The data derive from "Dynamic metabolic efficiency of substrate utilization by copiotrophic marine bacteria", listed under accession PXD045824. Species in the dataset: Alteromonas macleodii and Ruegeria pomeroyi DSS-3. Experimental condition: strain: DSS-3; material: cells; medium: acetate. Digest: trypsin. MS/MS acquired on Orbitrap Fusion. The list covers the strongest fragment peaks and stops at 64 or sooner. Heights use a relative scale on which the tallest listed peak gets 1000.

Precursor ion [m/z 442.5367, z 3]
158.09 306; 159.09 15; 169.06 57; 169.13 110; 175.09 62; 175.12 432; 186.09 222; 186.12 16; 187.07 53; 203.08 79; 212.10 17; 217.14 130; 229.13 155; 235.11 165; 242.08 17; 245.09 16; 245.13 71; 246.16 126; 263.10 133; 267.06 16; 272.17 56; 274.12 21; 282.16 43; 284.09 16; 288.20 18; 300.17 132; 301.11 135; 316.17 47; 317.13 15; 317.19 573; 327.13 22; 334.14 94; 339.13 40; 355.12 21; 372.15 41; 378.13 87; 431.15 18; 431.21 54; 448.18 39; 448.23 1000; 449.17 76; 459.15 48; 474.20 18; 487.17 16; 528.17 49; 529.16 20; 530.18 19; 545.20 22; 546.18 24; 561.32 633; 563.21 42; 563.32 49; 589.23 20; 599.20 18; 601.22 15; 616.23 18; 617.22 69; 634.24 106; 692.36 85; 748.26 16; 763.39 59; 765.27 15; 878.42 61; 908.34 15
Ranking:
  NADFDAMLMAAR (prob. 99%)
Mods: none; Elemental formula: C55H88N16O18S2; Precursor error: -1.6 ppm; Cleavages seen: 10 of 11; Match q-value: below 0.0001; Order taken from the database: N1-A2
Matched peaks:
175.12 → y1 +R
246.16 → y2 +A
317.19 → y3 +A
448.23 → y4 +M
561.32 → y5 +L
692.36 → y6 +M
763.39 → y7 +A
878.42 → y8 +D
186.09 → b2 +NA
301.11 → b3 +D
448.18 → b4 +F
563.21 → b5 +D
634.24 → b6 +A
229.13 → y2-NH3
300.17 → y3-NH3
431.21 → y4-NH3
169.06 → b2-NH3
284.09 → b3-NH3
431.15 → b4-NH3
545.20 → b5-H2O
546.18 → b5-NH3
616.23 → b6-H2O
617.22 → b6-NH3
748.26 → b7-NH3
158.09 → a2
175.09 → int AM-CO
187.07 → int AD
203.08 → int AM
217.14 → int ML-CO
235.11 → int DF-CO
245.13 → int ML
263.10 → int DF
274.12 → int MAA
316.17 → int AML
334.14 → int ADF
378.13 → int DFD
449.17 → int ADFD